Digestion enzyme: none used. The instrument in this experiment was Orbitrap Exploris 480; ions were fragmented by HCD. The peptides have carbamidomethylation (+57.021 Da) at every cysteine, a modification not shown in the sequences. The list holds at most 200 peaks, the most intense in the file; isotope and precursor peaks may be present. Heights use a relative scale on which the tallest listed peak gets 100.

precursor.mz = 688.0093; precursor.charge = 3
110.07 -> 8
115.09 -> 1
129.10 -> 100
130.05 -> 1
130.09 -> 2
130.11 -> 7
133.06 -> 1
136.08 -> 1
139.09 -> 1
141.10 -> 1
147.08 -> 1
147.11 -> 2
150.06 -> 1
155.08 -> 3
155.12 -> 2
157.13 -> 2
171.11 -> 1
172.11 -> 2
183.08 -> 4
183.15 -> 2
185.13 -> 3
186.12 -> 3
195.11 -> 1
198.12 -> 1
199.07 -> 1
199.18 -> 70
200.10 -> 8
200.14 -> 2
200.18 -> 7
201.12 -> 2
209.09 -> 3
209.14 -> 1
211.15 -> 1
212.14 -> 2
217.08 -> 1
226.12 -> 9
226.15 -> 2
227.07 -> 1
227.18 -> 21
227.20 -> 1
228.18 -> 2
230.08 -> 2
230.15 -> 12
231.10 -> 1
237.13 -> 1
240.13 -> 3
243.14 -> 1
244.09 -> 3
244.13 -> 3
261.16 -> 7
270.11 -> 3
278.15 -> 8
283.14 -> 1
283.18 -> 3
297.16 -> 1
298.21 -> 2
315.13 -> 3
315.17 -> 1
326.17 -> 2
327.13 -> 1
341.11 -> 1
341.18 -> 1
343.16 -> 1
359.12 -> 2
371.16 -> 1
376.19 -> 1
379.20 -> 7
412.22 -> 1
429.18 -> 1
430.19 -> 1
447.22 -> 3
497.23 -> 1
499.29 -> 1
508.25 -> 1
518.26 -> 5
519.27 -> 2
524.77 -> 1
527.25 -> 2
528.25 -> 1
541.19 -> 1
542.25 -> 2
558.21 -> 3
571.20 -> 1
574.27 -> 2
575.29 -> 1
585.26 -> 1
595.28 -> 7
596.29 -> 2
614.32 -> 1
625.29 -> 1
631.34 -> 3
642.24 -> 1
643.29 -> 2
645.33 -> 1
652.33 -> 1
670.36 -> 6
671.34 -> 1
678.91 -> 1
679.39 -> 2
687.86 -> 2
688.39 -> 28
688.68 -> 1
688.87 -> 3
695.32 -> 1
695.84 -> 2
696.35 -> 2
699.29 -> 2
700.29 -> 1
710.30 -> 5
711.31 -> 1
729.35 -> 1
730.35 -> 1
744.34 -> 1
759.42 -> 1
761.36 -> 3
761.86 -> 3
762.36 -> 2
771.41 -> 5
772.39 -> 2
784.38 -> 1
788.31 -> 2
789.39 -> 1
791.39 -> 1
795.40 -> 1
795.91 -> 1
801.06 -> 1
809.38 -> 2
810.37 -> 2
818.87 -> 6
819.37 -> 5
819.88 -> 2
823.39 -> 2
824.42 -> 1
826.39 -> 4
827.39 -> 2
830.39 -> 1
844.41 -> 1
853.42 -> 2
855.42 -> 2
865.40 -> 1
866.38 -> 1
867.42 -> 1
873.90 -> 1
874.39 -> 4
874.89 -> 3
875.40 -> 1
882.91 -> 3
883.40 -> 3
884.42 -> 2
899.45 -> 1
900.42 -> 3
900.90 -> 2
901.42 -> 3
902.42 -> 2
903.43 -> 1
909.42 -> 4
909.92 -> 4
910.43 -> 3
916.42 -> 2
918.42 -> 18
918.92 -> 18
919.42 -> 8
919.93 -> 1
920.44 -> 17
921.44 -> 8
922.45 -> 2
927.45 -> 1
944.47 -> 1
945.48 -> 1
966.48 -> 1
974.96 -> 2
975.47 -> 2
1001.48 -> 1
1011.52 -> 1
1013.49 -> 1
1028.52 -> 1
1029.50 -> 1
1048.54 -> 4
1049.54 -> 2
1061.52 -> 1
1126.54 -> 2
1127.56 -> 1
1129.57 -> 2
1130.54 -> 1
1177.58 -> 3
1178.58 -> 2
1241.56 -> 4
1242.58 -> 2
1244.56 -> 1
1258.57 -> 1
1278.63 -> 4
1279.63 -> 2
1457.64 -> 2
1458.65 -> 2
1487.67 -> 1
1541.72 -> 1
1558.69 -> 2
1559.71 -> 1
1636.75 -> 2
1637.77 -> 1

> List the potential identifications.
1. LIAQDNETEKPIDSETKM [almost certain, 99%]

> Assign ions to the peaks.
150.06 [y1+], 199.18 [a2+], 200.18 [a2+ isotope], 227.18 [b2+], 228.18 [b2+ isotope], 278.15 [y2+], 298.21 [b3+], 315.13 [int. AQD], 326.17 [int. PID], 341.11 [int. DNE-H2O], 359.12 [int. DNE], 379.20 [y3+], 429.18 [int. AQDN], 508.25 [y4+], 524.77 [y9++], 542.25 [int. PIDSE], 595.28 [y5+], 596.29 [y5+ isotope], 643.29 [int. PIDSET], 695.32 [y12-H2O++], 710.30 [y6+], 711.31 [y6+ isotope], 761.36 [y13++], 761.86 [y13++ isotope], 762.36 [y13++ 2nd isotope], 784.38 [b7+], 810.37 [y14-NH3++], 818.87 [y14++], 819.37 [y14++ isotope], 819.88 [y14++ 2nd isotope], 823.39 [y7+], 867.42 [b8-H2O+], 873.90 [y15-H2O++], 874.39 [y15-NH3++], 874.89 [y15-NH3++ isotope], 875.40 [y15-NH3++ 2nd isotope], 882.91 [y15++], 884.42 [b16-NH3++], 909.42 [y16-H2O++], 909.92 [y16-H2O++ isotope], 910.43 [y16-H2O++ 2nd isotope], 918.42 [y16++], 918.92 [y16++ isotope], 919.42 [y16++ 2nd isotope], 919.93 [y16++ 3rd isotope], 920.44 [y8+], 921.44 [y8+ isotope], 922.45 [y8+ 2nd isotope], 974.96 [y17++], 975.47 [y17++ isotope], 1048.54 [y9+], 1049.54 [y9+ isotope], 1177.58 [y10+], 1178.58 [y10+ isotope], 1278.63 [y11+], 1279.63 [y11+ isotope], 1636.75 [y14+]